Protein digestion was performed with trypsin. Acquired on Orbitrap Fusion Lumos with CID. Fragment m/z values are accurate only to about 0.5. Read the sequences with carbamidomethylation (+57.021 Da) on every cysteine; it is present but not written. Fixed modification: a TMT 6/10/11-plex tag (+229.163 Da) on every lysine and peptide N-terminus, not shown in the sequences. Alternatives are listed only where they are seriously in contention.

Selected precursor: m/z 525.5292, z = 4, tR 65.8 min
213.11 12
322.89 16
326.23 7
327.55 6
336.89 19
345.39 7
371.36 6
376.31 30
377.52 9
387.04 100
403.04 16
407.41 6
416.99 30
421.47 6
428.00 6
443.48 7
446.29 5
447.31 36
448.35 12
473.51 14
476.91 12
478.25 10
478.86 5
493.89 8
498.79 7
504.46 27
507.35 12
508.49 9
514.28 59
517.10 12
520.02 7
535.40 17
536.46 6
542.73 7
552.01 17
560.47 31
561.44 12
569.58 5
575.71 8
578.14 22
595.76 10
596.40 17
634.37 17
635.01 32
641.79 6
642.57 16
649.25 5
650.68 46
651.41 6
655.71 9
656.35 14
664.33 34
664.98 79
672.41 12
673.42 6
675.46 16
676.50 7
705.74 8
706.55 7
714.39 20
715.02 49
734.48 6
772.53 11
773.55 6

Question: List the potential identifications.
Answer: FASHCLMNHPDLAK (0.99)

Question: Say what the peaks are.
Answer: 336.89 b_4(2+); 376.31 y_1; 387.04 y_5(2+); 416.99 b_5(2+); 447.31 y_2; 473.51 b_6(2+); 476.91 y_10(3+); 507.35 a_3; 514.28 b_11(3+); 535.40 b_3; 536.46 b_3 iso1; 560.47 y_3; 561.44 y_3 iso1; 578.14 y_8(2+); 595.76 b_8(2+); 634.37 y_9(2+); 664.33 b_9(2+); 672.41 b_4; 673.42 b_4 iso1; 675.46 y_4; 676.50 y_4 iso1; 714.39 y_10(2+); 772.53 y_5; 773.55 y_5 iso1

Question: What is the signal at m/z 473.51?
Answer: The signal at m/z 473.51 corresponds to b_6(2+), namely the first 6 residues (FASHCL), charge 2+.

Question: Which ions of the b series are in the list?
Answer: b3, b4, b5, b6, b8, b9 and b11.

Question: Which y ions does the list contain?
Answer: y1, y2, y3, y4, y5, y8, y9 and y10.